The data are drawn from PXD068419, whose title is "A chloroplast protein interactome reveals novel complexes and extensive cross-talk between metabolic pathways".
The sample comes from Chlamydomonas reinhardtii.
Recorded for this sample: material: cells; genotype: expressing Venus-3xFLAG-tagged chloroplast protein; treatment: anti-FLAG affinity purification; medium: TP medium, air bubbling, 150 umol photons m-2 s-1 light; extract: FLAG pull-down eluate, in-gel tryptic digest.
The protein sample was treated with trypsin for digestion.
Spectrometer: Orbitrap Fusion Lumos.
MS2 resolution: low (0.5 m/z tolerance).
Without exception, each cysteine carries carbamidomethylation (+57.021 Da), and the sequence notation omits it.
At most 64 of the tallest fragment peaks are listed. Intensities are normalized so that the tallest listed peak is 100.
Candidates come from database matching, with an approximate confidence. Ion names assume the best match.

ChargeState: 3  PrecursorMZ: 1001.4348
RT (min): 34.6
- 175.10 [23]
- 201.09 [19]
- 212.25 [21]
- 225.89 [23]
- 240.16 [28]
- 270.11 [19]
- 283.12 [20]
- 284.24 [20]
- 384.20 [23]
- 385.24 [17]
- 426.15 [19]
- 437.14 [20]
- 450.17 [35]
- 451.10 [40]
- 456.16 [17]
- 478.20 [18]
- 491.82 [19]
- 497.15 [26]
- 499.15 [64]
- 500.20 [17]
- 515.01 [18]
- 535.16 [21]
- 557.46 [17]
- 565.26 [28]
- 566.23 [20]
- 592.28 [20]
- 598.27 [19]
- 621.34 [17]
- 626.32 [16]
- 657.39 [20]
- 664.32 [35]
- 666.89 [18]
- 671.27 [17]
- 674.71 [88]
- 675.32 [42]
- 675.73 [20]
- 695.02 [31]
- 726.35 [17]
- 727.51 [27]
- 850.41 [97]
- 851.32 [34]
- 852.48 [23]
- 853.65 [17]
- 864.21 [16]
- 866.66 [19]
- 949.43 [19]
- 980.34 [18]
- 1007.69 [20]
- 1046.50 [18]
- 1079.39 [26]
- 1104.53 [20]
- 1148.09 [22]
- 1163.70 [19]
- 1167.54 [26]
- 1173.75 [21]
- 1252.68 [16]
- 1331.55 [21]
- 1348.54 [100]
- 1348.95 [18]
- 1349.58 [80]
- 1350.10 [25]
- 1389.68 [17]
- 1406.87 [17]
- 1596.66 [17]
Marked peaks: {"175.10": "y1", "450.17": "y3", "225.89": "y3^2", "565.26": "y4", "283.12": "y4^2", "664.32": "y5", "850.41": "y6", "1079.39": "y8", "1348.54": "y11", "674.71": "y11^2", "1596.66": "y13", "201.09": "b2", "240.16": "b4^2", "626.32": "b5", "1167.54": "b10", "1331.55": "y11-NH3", "1389.68": "b13-NH3", "695.02": "b13-H2O^2", "851.32": "y6 13C"}
Candidate sequences: {"SLDYFNQLDAPAAFTPGDNDWVDCDR": 0.90}
Mods: only the fixed ones
Molecular formula: C131H184N34O46S
Theoretical neutral mass: 3001.2825 Da
Precursor mass error: +0.0 ppm
Bond coverage: 12 of 25